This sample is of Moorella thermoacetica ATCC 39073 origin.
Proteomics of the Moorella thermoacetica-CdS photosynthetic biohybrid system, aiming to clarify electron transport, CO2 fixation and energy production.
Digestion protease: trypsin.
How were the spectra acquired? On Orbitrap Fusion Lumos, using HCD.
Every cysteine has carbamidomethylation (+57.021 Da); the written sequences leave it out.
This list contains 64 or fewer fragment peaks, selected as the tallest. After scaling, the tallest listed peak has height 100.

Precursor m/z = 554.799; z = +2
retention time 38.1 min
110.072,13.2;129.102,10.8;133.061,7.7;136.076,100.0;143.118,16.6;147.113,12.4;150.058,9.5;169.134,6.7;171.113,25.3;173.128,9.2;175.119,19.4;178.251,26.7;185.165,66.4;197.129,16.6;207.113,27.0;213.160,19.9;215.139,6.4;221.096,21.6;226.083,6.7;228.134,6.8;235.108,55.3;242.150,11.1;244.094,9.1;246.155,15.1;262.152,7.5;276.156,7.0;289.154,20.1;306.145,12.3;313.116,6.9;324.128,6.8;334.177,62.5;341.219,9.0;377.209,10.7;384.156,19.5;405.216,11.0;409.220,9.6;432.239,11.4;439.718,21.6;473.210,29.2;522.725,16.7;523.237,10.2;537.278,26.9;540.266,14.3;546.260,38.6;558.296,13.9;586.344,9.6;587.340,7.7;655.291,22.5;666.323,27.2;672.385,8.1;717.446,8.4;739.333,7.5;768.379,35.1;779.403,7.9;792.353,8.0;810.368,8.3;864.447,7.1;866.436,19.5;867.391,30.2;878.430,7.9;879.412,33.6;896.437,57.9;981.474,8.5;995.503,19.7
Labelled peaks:
147.113 y1
276.156 y2
540.266 y4
655.291 y5
768.379 y6
896.437 y7
995.503 y8
213.160 b2
341.219 b3
129.102 y1-H2O
523.237 y4-NH3
878.430 y7-H2O
879.412 y7-NH3
439.718 y7-H2O 2+
185.165 a2
136.076 immonium Y
Suggested sequence: IVQIDYTEK (prob. 99%)
PTMs: none
Molecular formula: C50H81N11O17
Bonds covered: 7 of 8
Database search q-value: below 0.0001
Apparently also in the isolation window: QDSLEQFSR (2+, m/z 555.26): y1 175.119, b2 244.094, y2 262.152, y3 409.220, y4 537.278, y5 666.323, y6 779.403, y7 866.436